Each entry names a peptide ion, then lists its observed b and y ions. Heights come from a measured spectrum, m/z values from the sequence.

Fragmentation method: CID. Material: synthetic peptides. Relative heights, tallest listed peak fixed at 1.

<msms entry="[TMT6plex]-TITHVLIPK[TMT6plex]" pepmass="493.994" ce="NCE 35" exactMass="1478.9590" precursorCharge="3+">
<mz>237.168 341.708 376.276 391.242 447.784 473.328 504.326 545.350 586.413 682.409 699.497 781.477 798.565</mz>
<I>0.02 0.25 0.03 0.55 0.96 1.00 0.54 0.02 0.12 0.07 0.14 0.01 0.01</I>
<ann>"y2++" "b4++" "y1" "b5++" "b6++" "y2" "b7++" "b3" "y3" "b4" "y4" "b5" "y5"</ann>
</msms>

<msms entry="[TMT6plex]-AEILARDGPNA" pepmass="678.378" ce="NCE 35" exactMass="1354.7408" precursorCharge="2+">
<mz>301.207 358.172 430.250 442.282 463.756 473.199 499.795 528.278 543.334 576.832 629.300 633.854 656.418 700.337 727.455 813.421 883.556 926.505 998.583 1055.605</mz>
<I>0.20 0.04 0.41 0.15 0.15 0.03 1.00 0.11 0.28 0.32 0.12 0.95 0.49 0.16 0.27 0.27 0.04 0.35 0.08 0.25</I>
<ann>"b1" "y4" "b2" "b6++" "y9++" "y5" "b7++" "y10++" "b3" "b9++" "y6" "b10++" "b4" "y7" "b5" "y8" "b6" "y9" "b7" "b8"</ann>
</msms>

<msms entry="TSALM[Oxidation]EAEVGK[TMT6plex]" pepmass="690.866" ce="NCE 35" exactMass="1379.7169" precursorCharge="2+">
<mz>260.124 373.208 376.276 433.297 504.765 520.244 532.366 561.307 596.826 640.342 649.286 661.408 720.323 732.445 849.366 861.488 948.434 1005.456 1008.523 1121.607</mz>
<I>0.02 0.02 0.17 1.00 0.04 0.04 0.47 0.07 0.05 0.03 0.10 0.35 0.08 0.22 0.17 0.20 0.36 0.07 0.14 0.01</I>
<ann>"b3" "b4" "y1" "y2" "y7++" "b5" "y3" "y8++" "y9++" "y10++" "b6" "y4" "b7" "y5" "b8" "y6" "b9" "b10" "y7" "y8"</ann>
</msms>

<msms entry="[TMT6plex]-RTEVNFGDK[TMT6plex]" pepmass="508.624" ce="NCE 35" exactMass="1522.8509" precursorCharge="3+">
<mz>188.642 193.639 244.163 274.666 308.684 348.200 358.219 376.276 386.271 405.221 415.240 454.756 487.319 488.774 491.303 517.285 519.277 548.324 569.801 574.799 616.362 695.393 715.430 809.435 829.473 908.504 976.541 1138.594 1148.590</mz>
<I>0.01 0.02 0.03 0.02 0.20 0.03 0.05 0.73 0.03 0.01 0.47 0.03 0.33 0.29 0.38 0.08 0.01 0.68 0.02 1.00 0.06 0.23 0.05 0.07 0.10 0.05 0.01 0.01 0.03</I>
<ann>"y1++" "b1++" "b2++" "y3++" "b3++" "y4++" "b4++" "y1" "b1" "y5++" "b5++" "y6++" "b2" "b6++" "y2" "b7++" "y7++" "y3" "y8++" "b8++" "b3" "y4" "b4" "y5" "b5" "y6" "b6" "y8" "b8"</ann>
</msms>

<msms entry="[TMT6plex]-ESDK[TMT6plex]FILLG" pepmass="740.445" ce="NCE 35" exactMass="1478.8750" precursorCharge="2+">
<mz>359.213 460.313 533.303 561.272 562.360 589.845 646.387 702.929 918.530 919.618 1065.598 1121.677 1178.682</mz>
<I>0.02 0.03 0.19 0.21 0.03 0.57 1.00 0.67 0.02 0.16 0.01 0.03 0.02</I>
<ann>"b1" "y6++" "b5++" "b3" "y5" "b6++" "b7++" "b8++" "b4" "y6" "b5" "y8" "b6"</ann>
</msms>

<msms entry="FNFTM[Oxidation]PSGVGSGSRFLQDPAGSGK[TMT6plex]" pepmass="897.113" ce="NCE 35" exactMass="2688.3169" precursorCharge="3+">
<mz>373.224 376.276 409.187 430.737 433.297 510.235 520.329 577.351 624.843 648.388 657.270 702.893 721.330 745.441 746.409 754.323 774.920 794.864 818.436 841.355 846.947 851.406 860.468 915.436 924.992 968.508 972.949 988.526 997.445 1017.034 1021.475 1056.994 1085.505 1090.552 1101.610 1129.021 1141.498 1157.531 1214.610 1944.891</mz>
<I>0.04 0.02 0.02 0.02 0.05 0.02 0.04 0.09 0.01 0.03 0.10 0.02 0.01 0.43 0.17 0.01 0.06 0.02 0.06 0.03 0.17 0.07 0.11 0.05 0.08 0.04 0.28 0.04 0.05 1.00 0.02 0.03 0.03 0.10 0.03 0.01 0.11 0.02 0.05 0.01</I>
<ann>"y6++" "y1" "b3" "y7++" "y2" "b4" "y3" "y4" "y10++" "y5" "b5" "y11++" "b14++" "y6" "y12++" "b6" "y13++" "b15++" "y14++" "b7" "y15++" "b16++" "y7" "b17++" "y17++" "y18++" "b18++" "y8" "b9" "y19++" "b19++" "b20++" "b21++" "y20++" "y9" "b22++" "b11" "b23++" "y22++" "b18"</ann>
</msms>

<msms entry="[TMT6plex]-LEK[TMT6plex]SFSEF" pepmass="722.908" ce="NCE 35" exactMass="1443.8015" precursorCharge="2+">
<mz>343.254 458.797 472.297 529.229 532.331 575.847 640.369 829.555 916.587 973.519 1063.655 1102.562</mz>
<I>0.07 0.14 0.12 0.02 0.27 0.26 1.00 0.02 0.01 0.13 0.02 0.13</I>
<ann>"b1" "b4++" "b2" "y4" "b5++" "b6++" "b7++" "b3" "b4" "y6" "b5" "y7"</ann>
</msms>

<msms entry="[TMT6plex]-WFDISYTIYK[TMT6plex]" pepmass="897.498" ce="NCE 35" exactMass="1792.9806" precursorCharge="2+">
<mz>376.276 416.250 539.339 563.318 652.423 678.345 753.471 791.429 878.461 916.534 1003.566 1041.524 1116.650 1142.572 1231.677 1255.656 1378.746 1418.719</mz>
<I>0.15 0.14 0.26 0.09 0.11 1.00 0.18 0.20 0.14 0.13 0.35 0.07 0.70 0.10 0.13 0.07 0.20 0.08</I>
<ann>"y1" "b1" "y2" "b2" "y3" "b3" "y4" "b4" "b5" "y5" "y6" "b6" "y7" "b7" "y8" "b8" "y9" "b9"</ann>
</msms>

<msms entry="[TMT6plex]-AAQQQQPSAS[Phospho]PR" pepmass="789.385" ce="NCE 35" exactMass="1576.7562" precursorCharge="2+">
<mz>272.172 301.207 372.244 411.679 439.170 500.303 510.207 539.737 597.239 603.767 628.362 639.285 694.292 756.420 822.351 884.479 1068.564 1139.601 1277.563 1306.599 1403.652</mz>
<I>0.82 0.05 0.09 0.07 0.05 0.15 0.05 0.02 0.09 0.06 0.15 0.08 0.65 0.56 0.03 1.00 0.08 0.19 0.07 0.09 0.01</I>
<ann>"y2" "b1" "b2" "y7++" "y3" "b3" "y4" "y9++" "y5" "y10++" "b4" "y11++" "y6" "b5" "y7" "b6" "b8" "b9" "y11" "b10" "b11"</ann>
</msms>

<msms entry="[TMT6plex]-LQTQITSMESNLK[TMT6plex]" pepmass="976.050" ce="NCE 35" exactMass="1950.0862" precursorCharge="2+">
<mz>343.254 376.276 471.313 489.360 569.802 572.361 603.403 690.435 700.419 804.927 813.503 819.477 914.551 950.518 1001.583 1037.550 1132.623 1138.598 1251.682 1261.666 1348.698 1379.740 1462.741 1480.788 1575.825 1608.846</mz>
<I>0.33 0.48 0.57 0.21 0.01 0.23 0.17 0.68 0.88 0.02 0.75 0.36 0.42 0.31 0.18 0.48 0.13 1.00 0.47 0.44 0.11 0.24 0.21 0.38 0.29 0.30</I>
<ann>"b1" "y1" "b2" "y2" "y8++" "b3" "y3" "y4" "b4" "y12++" "b5" "y5" "b6" "y6" "b7" "y7" "b8" "y8" "y9" "b9" "b10" "y10" "b11" "y11" "b12" "y12"</ann>
</msms>

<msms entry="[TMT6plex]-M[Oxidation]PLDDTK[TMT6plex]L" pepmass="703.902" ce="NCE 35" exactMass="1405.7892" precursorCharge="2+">
<mz>377.206 489.360 515.803 587.342 590.407 638.355 817.396 820.461 918.444 1030.598</mz>
<I>0.39 0.05 0.05 0.05 1.00 0.65 0.25 0.08 0.04 0.37</I>
<ann>"b1" "y2" "y7++" "b3" "y3" "b7++" "b5" "y5" "b6" "y7"</ann>
</msms>

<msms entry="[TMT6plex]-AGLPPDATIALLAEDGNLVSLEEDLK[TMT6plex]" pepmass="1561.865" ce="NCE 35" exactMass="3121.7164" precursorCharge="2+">
<mz>471.313 489.360 604.387 733.429 780.445 851.482 862.472 952.530 975.556 1062.588 1065.614 1136.651 1161.656 1249.735 1274.740 1326.713 1362.819 1383.255 1388.783 1411.766 1433.857 1445.805 1562.899 1677.926 1689.874 1760.911 1848.990 1873.996 1962.074 1987.080</mz>
<I>0.14 0.14 0.07 0.07 0.48 0.10 0.07 0.07 0.03 0.38 0.07 0.17 0.14 0.31 0.10 0.52 0.24 0.10 0.76 0.07 0.17 1.00 0.07 0.55 0.17 0.41 0.07 0.24 0.10 0.14</I>
<ann>"b3" "y2" "y3" "y4" "b6" "b7" "y5" "b8" "y6" "y7" "b9" "b10" "y8" "b11" "y9" "y23++" "b12" "y24++" "y10" "y25++" "b13" "y11" "b14" "b15" "y13" "y14" "b17" "y15" "b18" "y16"</ann>
</msms>

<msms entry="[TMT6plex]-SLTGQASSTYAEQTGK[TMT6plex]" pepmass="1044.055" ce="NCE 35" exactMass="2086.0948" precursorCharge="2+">
<mz>317.202 376.276 430.286 433.297 531.334 534.345 588.355 662.403 716.414 787.451 791.446 862.483 874.483 885.957 961.515 1025.547 1062.563 1126.594 1213.626 1225.626 1296.663 1300.658 1371.695 1425.706 1499.754 1553.765 1556.775 1654.812 1657.823 1711.834 1770.907</mz>
<I>0.15 0.13 0.25 0.29 0.27 0.38 0.20 0.49 0.85 0.69 0.44 0.65 0.53 0.02 0.40 1.00 0.22 0.40 0.64 0.35 0.42 1.00 0.87 0.71 0.15 0.29 0.58 0.20 0.44 0.09 0.18</I>
<ann>"b1" "y1" "b2" "y2" "b3" "y3" "b4" "y4" "b5" "b6" "y5" "y6" "b7" "y15++" "b8" "y7" "b9" "y8" "y9" "b10" "b11" "y10" "y11" "b12" "y12" "b13" "y13" "b14" "y14" "b15" "y15"</ann>
</msms>

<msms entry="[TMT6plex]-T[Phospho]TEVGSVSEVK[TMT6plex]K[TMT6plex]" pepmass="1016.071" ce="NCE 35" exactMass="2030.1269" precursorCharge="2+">
<mz>376.276 411.184 512.232 574.376 617.892 641.274 646.403 695.937 733.534 740.343 760.458 797.364 810.982 828.437 832.602 884.396 961.645 1048.677 1070.497 1147.745 1199.539 1234.777 1291.799 1298.608 1390.867 1519.910 1620.957 1655.866</mz>
<I>0.52 0.22 0.07 0.05 0.10 0.34 0.14 0.22 0.60 0.50 0.21 0.31 0.90 0.75 0.70 0.09 0.27 0.78 0.02 0.27 0.10 0.27 1.00 0.23 0.51 0.24 0.43 0.21</I>
<ann>"y1" "b1" "b2" "y6++" "y7++" "b3" "y8++" "y9++" "y2" "b4" "y10++" "b5" "y11++" "b11++" "y3" "b6" "y4" "y5" "b8" "y6" "b9" "y7" "y8" "b10" "y9" "y10" "y11" "b11"</ann>
</msms>